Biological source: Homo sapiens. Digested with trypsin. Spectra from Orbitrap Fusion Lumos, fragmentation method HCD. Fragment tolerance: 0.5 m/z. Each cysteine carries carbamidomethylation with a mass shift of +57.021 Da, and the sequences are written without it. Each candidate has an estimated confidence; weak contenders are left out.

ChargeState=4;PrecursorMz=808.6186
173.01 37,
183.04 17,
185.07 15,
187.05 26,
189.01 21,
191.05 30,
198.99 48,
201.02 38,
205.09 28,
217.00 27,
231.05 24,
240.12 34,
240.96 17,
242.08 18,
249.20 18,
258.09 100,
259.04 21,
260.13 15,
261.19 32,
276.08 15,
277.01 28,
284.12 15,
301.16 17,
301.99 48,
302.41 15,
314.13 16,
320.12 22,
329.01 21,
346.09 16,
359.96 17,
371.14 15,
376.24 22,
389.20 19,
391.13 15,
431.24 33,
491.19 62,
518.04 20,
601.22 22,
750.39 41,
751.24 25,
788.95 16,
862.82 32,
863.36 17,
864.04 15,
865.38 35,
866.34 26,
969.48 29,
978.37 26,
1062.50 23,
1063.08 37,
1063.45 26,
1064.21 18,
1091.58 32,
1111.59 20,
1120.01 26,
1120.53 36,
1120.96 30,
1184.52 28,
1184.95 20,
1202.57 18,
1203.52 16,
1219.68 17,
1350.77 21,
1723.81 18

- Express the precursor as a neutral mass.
  The neutral mass is 3230.445 Da, from (m/z − 1.00728) × 4.

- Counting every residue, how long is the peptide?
  30 residues in total.

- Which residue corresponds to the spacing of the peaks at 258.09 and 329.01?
  Taking the difference yields 70.92, in agreement with alanine (A), residue mass 71.04.

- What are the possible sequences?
  #1 GAEAFGDSEEDGEDVFEVEKILDMKTEGGK (99%)

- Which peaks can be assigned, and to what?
  261.19 [y3]; 491.19 [y5]; 750.39 [y7]; 865.38 [y8]; 978.37 [y9]; 1091.58 [y10]; 1219.68 [y11]; 788.95 [y14(2+)]; 1723.81 [y15]; 862.82 [y15(2+)]; 969.48 [y17(2+)]; 1120.53 [y20(2+)]; 1184.95 [y21(2+)]; 258.09 [b3]; 329.01 [b4]; 1202.57 [y11-NH3]; 240.12 [b3-H2O]; 301.16 [a4]; 751.24 [y7 13C]; 1203.52 [y11-NH3 13C]